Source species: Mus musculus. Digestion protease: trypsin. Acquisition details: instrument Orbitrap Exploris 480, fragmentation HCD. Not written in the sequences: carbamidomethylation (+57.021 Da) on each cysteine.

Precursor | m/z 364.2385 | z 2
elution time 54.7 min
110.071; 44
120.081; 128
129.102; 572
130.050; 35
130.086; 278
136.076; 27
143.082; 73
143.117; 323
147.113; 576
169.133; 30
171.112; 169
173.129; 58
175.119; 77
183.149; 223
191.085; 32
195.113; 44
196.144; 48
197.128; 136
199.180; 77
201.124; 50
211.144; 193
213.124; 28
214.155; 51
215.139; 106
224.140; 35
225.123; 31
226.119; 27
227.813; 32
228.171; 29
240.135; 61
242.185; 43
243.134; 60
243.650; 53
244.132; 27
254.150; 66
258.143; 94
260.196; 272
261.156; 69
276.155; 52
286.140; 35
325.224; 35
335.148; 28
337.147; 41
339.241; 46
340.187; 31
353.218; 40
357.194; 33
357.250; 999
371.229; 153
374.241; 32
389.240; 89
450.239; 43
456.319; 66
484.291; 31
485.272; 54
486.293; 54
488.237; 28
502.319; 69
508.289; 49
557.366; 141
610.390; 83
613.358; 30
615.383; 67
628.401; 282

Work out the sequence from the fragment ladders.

The precursor has m/z 364.2385 and charge 2+, which gives a neutral mass of 726.462 Da.

y series, read from the C-terminus, beginning at water plus a proton (19.018):
y1 147.113: +128.095 = K
y2 260.196: +113.083 = L/I
y3 357.250: +97.054 = P
y4 456.319: +99.069 = V
y5 557.366: +101.047 = T
y6 628.401: +71.035 = A
MH+ minus the last y ion: 99.07 = V

b ions, from the N-terminus, starting at a proton (1.007):
b2 171.112: +170.105 = a gap that may be A + V, or G + L/I (this step gives no order)
b4 371.229: +200.117 = a gap that may be L/I + S, or T + V (this step gives no order)
Step from the last b ion to MH+ less water: 338.23 = a gap, left open

The matched sequence, VATVPIK, has a theoretical mass of 726.464 Da. The steps do not tell L from I, so the letters chosen there are not shown by the ladders.

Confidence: 99%
Ion assignments:
  147.113 y1
  260.196 y2
  357.250 y3
  456.319 y4
  557.366 y5
  628.401 y6
  171.112 b2
  371.229 b4
  129.102 y1-H2O
  130.086 y1-NH3
  242.185 y2-H2O
  339.241 y3-H2O
  610.390 y6-H2O
  254.150 b3-H2O
  353.218 b4-H2O
  143.117 a2
  169.133 VP-CO internal
  173.129 TV-CO internal
  183.149 PI-CO internal
  197.128 VP internal
  201.124 TV internal
  211.144 PI internal